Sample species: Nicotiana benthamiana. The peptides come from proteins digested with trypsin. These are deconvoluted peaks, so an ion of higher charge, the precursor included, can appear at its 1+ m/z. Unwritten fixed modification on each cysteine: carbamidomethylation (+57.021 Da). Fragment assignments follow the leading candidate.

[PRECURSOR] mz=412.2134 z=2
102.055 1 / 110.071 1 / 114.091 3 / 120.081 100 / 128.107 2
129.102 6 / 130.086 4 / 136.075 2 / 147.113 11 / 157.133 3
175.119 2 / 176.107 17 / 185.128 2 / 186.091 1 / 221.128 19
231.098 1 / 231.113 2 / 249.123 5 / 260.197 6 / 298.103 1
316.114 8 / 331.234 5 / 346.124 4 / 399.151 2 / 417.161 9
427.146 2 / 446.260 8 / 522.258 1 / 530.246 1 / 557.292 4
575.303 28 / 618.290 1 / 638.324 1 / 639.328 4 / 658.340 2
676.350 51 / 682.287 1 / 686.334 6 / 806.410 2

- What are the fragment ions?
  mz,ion
102.055,imm(E)
120.081,imm(F)
129.102,y1-H2O
130.086,y1-NH3
147.113,y1
157.133,int. AI-CO
185.128,int. AI
221.128,a2
231.098,int. TE
231.113,b2-H2O
249.123,b2
260.197,y2
298.103,int. EDA-H2O
316.114,int. EDA
331.234,y3
346.124,int. TED
417.161,int. TEDA
446.260,y4
557.292,y5-H2O
575.303,y5
658.340,y6-H2O
676.350,y6

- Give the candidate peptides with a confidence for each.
  - FTEDAIK, probability 99%

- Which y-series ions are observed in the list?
  y1, y2, y3, y4, y5 and y6.